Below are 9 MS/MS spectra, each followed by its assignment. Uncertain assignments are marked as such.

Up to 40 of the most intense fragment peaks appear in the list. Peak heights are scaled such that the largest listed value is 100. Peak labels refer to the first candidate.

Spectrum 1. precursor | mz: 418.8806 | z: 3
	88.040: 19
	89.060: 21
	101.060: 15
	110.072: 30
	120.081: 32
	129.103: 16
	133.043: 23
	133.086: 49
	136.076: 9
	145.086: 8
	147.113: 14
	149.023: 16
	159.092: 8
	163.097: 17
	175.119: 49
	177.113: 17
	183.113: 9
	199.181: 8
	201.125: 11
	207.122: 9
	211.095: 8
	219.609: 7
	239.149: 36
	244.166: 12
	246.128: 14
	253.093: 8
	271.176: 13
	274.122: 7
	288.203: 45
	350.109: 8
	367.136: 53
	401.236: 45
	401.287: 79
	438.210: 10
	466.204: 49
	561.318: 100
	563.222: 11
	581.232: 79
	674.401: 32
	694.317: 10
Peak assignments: 88.040 is imm. D | 110.072 is imm. H | 133.043 is imm. C(cam) | 175.119 is y1+ | 246.128 is int LC(+57.02)-CO | 253.093 is b2+ | 271.176 is y2-NH3+ | 274.122 is int LC(+57.02) | 288.203 is y2+ | 350.109 is b3-NH3+ | 367.136 is b3+ | 401.287 is y3+ | 438.210 is a4+ | 466.204 is b4+ | 561.318 is y4+ | 563.222 is b5-H2O+ | 581.232 is b5+ | 674.401 is y5+ | 694.317 is b6+
Top candidate: HN(+0.98)NVDLC(+57.02)IIR
Match probability: 0.90
Modified residues: deamidation on N2 and carbamidomethylation on C7
Precursor error: +1.0 ppm

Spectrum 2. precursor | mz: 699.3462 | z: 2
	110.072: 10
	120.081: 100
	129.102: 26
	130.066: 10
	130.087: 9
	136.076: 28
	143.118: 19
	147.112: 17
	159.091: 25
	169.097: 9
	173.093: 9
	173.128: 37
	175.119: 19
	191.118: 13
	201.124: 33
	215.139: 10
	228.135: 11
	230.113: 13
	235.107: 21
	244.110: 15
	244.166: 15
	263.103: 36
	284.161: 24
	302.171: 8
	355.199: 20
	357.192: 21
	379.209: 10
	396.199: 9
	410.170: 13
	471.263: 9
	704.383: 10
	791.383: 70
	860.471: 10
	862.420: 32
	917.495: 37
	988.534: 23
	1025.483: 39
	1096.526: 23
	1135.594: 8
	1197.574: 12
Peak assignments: 120.081 is imm. F | 136.076 is imm. Y | 159.091 is imm. W | 169.097 is int AP | 173.093 is int TA | 173.128 is a2+ | 175.119 is y1+ | 201.124 is b2+ | 215.139 is int LT | 235.107 is int AY | 284.161 is b3-H2O+ | 302.171 is b3+ | 355.199 is b4-H2O+ | 379.209 is y3+ | 396.199 is y6++ | 791.383 is y6+ | 862.420 is y7+ | 1025.483 is y8+ | 1096.526 is y9+ | 1197.574 is y10+
Top candidate: SLTAYAPWEGFR
Match probability: 0.99
Modified residues: none
Precursor error: +0.2 ppm

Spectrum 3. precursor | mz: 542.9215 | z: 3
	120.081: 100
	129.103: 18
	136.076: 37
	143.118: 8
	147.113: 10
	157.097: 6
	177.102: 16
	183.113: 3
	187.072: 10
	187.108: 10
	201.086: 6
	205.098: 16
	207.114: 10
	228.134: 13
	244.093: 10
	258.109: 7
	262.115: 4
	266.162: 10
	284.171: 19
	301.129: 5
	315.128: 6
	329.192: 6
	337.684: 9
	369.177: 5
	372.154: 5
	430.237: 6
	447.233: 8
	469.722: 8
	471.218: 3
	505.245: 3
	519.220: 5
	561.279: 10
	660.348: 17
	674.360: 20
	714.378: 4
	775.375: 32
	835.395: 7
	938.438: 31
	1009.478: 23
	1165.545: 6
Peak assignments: 120.081 is imm. F | 129.103 is y1-H2O+ | 136.076 is imm. Y | 147.113 is y1+ | 157.097 is int GV | 177.102 is a2+ | 187.072 is int GE | 201.086 is int EA | 205.098 is b2+ | 228.134 is int AGV | 244.093 is int GGE | 258.109 is int GEA | 262.115 is b3+ | 266.162 is y2-H2O+ | 284.171 is y2+ | 301.129 is int YH | 315.128 is int GGEA | 447.233 is y3+ | 469.722 is y7++ | 505.245 is y8++ | 519.220 is b6+ | 561.279 is y4+ | 660.348 is y5+ | 775.375 is y6+ | 938.438 is y7+ | 1009.478 is y8+
Top candidate: FGGEAGVAYDVNYHK
Match probability: 0.99
Modified residues: none
Precursor error: -2.9 ppm

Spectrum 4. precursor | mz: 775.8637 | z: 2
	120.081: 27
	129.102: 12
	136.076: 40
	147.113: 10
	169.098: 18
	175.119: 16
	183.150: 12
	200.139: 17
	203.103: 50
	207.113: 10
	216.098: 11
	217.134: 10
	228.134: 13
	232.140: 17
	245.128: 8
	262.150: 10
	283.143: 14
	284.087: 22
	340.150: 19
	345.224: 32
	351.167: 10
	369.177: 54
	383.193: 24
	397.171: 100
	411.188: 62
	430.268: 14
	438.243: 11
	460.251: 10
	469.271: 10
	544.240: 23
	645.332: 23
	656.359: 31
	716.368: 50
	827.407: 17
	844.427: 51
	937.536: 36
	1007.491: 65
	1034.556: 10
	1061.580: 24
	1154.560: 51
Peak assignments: 120.081 is imm. F | 136.076 is imm. Y | 175.119 is y1+ | 232.140 is y2+ | 284.087 is b3+ | 345.224 is y3+ | 369.177 is a4+ | 397.171 is b4+ | 460.251 is y4+ | 544.240 is b5+ | 645.332 is y6+ | 716.368 is y7+ | 827.407 is y8-NH3+ | 844.427 is y8+ | 1007.491 is y9+ | 1154.560 is y10+
Top candidate: EN(-17.03)GIFYQANADIGR
Match probability: 0.70
Next best: other (0.30)

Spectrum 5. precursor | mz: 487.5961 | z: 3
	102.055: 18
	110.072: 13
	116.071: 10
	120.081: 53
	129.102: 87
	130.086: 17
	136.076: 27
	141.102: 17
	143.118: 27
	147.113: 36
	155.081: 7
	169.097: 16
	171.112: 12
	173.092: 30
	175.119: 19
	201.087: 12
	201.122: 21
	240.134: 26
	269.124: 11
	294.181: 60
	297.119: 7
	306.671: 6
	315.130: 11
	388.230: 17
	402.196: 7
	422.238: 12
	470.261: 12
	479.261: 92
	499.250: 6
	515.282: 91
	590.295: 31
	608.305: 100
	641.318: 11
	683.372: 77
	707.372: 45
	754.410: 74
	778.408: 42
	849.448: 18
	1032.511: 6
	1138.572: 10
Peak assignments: 102.055 is imm. E | 120.081 is imm. F | 129.102 is y1-H2O+ | 130.086 is y1-NH3+ | 141.102 is int PA-CO | 143.118 is int AV-CO | 147.113 is y1+ | 169.097 is int PA | 171.112 is int AV | 240.134 is y5++ | 294.181 is y2+ | 306.671 is b5++ | 315.130 is int EGGA | 402.196 is b3+ | 422.238 is y4+ | 479.261 is y5+ | 515.282 is b4+ | 590.295 is y6-H2O+ | 608.305 is y6+ | 683.372 is b6+ | 707.372 is y7+ | 754.410 is b7+ | 778.408 is y8+ | 849.448 is y9+
Top candidate: (+57.02)-KSEIPAAVEGGAFK
Match probability: 0.65
Next best: K(+57.02)SEIPAAVEGGAFK (0.05); other (0.30)
The site of the modification is ambiguous.

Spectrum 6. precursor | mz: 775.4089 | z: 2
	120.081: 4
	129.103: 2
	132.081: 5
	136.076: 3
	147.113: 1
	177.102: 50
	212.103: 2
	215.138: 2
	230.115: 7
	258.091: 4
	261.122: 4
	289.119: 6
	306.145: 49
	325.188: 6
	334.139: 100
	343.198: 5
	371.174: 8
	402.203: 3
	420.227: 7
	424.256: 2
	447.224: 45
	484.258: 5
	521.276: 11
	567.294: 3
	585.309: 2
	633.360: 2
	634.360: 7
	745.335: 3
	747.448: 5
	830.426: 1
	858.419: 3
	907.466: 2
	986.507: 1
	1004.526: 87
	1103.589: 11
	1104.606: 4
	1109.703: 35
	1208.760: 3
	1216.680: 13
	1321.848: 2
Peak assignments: 120.081 is imm. F | 129.103 is y1-H2O+ | 147.113 is y1+ | 177.102 is a1+ | 215.138 is int LT | 258.091 is int PC(+57.02) | 306.145 is a2+ | 334.139 is b2+ | 371.174 is int PC(+57.02)L | 420.227 is y3+ | 447.224 is b3+ | 484.258 is int PC(+57.02)LL | 521.276 is y4+ | 585.309 is int PC(+57.02)LLT | 634.360 is y5+ | 745.335 is int PC(+57.02)LLTC(+57.02) | 747.448 is y6+ | 907.466 is y7+ | 986.507 is y8-H2O+ | 1004.526 is y8+ | 1103.589 is y9+ | 1216.680 is y10+
Top candidate: (+57.02)-FEIVPC(+57.02)LLTC(+57.02)LK
Match probability: 0.70
Next best: other (0.30)

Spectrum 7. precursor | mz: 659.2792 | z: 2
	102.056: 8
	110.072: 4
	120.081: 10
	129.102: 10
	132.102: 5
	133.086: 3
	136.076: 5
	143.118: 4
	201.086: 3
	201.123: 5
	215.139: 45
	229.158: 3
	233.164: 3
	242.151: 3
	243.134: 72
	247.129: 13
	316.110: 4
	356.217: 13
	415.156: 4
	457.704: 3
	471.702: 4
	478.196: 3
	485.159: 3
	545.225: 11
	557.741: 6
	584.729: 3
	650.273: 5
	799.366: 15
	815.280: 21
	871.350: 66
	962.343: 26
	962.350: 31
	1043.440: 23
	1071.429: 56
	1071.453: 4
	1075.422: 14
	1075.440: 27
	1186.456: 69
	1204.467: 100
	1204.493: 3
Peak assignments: 102.056 is imm. E | 120.081 is imm. F | 132.102 is y1+ | 215.139 is a2+ | 243.134 is b2+ | 247.129 is y2+ | 356.217 is b3+ | 485.159 is y4+ | 650.273 is precursor-H2O++ | 815.280 is y8+ | 962.343 is y9+ | 1043.440 is a10+ | 1071.429 is b10+ | 1075.422 is y10+ | 1186.456 is b11+ | 1204.467 is y11+
Top candidate: LELFGTGDAEDL plus a calcium ion in place of two protons (+37.947 Da), site not determined
Match probability: 0.90

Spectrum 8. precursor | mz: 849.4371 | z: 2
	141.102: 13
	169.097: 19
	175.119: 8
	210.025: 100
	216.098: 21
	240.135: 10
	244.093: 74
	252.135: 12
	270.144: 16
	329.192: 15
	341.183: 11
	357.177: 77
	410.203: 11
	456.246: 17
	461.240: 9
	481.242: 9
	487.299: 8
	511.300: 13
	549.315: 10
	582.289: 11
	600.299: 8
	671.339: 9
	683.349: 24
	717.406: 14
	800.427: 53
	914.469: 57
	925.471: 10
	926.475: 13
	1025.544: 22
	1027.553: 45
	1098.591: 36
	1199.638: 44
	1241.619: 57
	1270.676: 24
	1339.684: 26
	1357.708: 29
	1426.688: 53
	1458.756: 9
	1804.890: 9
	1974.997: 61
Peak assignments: 141.102 is a2+ | 169.097 is b2+ | 175.119 is y1+ | 240.135 is b3+ | 252.135 is int PAT-H2O | 270.144 is int PAT | 341.183 is b4+ | 357.177 is int PATS | 410.203 is b5-H2O+ | 481.242 is b6-H2O+ | 487.299 is y4+ | 582.289 is b7-H2O+ | 600.299 is b7+ | 671.339 is b8+ | 800.427 is y7+ | 914.469 is y8+ | 1027.553 is y9+ | 1098.591 is y10+ | 1199.638 is y11+ | 1270.676 is y12+ | 1357.708 is y13+ | 1458.756 is y14+
Top candidate: APATSATAINPSELQAR
Match probability: 0.90
Modified residues: none
Precursor error: -8.7 ppm

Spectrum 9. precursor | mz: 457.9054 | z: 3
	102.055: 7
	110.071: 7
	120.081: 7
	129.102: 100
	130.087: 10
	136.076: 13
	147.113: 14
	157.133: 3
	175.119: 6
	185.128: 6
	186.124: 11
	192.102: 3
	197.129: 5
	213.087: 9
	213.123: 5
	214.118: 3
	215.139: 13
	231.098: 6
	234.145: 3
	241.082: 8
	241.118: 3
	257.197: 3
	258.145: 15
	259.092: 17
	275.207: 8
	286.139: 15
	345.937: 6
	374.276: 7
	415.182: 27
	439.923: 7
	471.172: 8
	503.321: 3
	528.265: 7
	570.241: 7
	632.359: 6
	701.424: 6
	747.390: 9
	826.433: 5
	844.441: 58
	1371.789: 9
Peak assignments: 102.055 is imm. E | 129.102 is a1+ | 130.087 is y1-NH3+ | 147.113 is y1+ | 213.087 is int PD | 231.098 is int EE-CO | 241.082 is int EE-H2O | 257.197 is y2-H2O+ | 258.145 is a2+ | 259.092 is int EE | 275.207 is y2+ | 286.139 is b2+ | 374.276 is y3+ | 415.182 is b3+ | 471.172 is int PDEE | 503.321 is y4+ | 528.265 is b4+ | 570.241 is int PDEEV | 632.359 is y5+ | 747.390 is y6+ | 826.433 is y7-H2O+ | 844.441 is y7+
Top candidate: (+57.02)-VEELPDEEVKK
Match probability: 0.65
Next best: VE(+57.02)ELPDEEVKK (0.05); other (0.30)
The site of the modification is ambiguous.

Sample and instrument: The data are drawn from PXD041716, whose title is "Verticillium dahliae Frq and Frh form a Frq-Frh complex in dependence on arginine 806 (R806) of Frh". The material is from Verticillium dahliae JR2. Protease used: trypsin. Spectrometer: Q Exactive HF. Processing: isotope clusters collapsed and converted to charge 1; other peaks left as measured.